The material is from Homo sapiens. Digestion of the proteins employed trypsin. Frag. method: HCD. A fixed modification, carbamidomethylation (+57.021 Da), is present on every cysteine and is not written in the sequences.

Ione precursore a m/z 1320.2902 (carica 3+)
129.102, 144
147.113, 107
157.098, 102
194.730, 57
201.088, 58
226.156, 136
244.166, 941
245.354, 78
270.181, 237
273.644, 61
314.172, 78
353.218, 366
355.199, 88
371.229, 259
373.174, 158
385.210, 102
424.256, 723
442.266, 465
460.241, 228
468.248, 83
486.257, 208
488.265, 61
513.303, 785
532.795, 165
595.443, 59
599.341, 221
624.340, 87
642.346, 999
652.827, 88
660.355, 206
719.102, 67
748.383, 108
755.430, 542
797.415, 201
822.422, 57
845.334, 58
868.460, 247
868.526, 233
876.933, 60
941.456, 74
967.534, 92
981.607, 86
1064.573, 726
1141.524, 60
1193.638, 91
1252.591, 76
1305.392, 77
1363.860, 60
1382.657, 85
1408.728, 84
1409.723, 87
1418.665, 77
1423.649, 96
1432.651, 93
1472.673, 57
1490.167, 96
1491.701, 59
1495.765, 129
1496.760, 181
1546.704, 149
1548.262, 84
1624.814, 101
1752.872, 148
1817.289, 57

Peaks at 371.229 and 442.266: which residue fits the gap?
The spacing comes out at 71.037. That corresponds to alanine (A), residue mass 71.037.

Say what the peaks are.
147.113: y1 +K; 244.166: y2 +P; 460.241: y4 +SE; 660.355: y6 +TV; 797.415: y7 +H; 868.460: y8 +A; 967.534: y9 +V; 1064.573: y10 +P; 532.795: y10²⁺; 1193.638: y11 +E; 1408.728: y13 +SQ; 1495.765: y14 +S; 748.383: y14²⁺; 1624.814: y15 +E; 1752.872: y17 +GA; 876.933: y17²⁺; 941.456: y18²⁺ +E; 157.098: b1 +[Carbamyl]-L; 270.181: b2 +L; 371.229: b3 +T; 442.266: b4 +A; 513.303: b5 +A; 642.346: b6 +E; 755.430: b7 +L; 868.526: b8 +L; 981.607: b9 +L; 226.156: y2-H2O; 355.199: y3-H2O; 652.827: y12-NH3²⁺; 353.218: b3-H2O; 424.256: b4-H2O; 624.340: b6-H2O; 129.102: a1; 201.088: AE internal; 314.172: AEL internal; 373.174: TAAE internal; 385.210: AAEL internal; 1409.723: y13 M+1; 1496.760: y14 M+1

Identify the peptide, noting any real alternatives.
[Carbamyl]-LLTAAELLLDYDTGSEEAEEGAESSQEPVAHTVSEPK
How sure: 0.99

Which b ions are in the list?
b1, b2, b3, b4, b5, b6, b7, b8 and b9.

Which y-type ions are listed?
y1, y2, y4, y6, y7, y8, y9, y10, y11, y13, y14, y15, y17 and y18.

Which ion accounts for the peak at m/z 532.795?
Ion: y10²⁺. m/z: 532.795. Corresponds to the last 10 residues (PVAHTVSEPK), charge 2+.